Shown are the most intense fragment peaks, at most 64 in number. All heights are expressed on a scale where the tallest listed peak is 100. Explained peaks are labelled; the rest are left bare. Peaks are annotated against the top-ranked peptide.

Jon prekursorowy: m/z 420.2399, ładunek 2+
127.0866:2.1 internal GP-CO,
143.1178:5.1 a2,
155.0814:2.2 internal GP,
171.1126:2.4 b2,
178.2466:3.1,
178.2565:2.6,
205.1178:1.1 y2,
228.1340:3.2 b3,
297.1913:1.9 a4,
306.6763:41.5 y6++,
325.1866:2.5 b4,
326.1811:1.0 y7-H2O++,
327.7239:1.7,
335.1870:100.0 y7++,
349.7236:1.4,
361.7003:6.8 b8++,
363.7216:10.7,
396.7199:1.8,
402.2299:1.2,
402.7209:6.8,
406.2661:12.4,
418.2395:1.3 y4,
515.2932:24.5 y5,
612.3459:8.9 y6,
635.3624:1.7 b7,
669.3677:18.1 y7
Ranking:
* GLGPPGRSV	confident
Mods: none | Chemical formula: C36H62N12O11 | Theoretical neutral mass: 838.4661 Da | Intensity explained: 84% | Cleavages seen: 6 of 8 | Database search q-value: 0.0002 | Protein's organism: Homo sapiens | Measured neutral mass: 838.465 Da | Order not fixed by the main ion series: G1-L2, G6-R7

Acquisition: Taxonomy: Homo sapiens. Sample details: strain: JY cell line. The experiment did not involve protease digestion of the sample. Fragmentation mode: CID.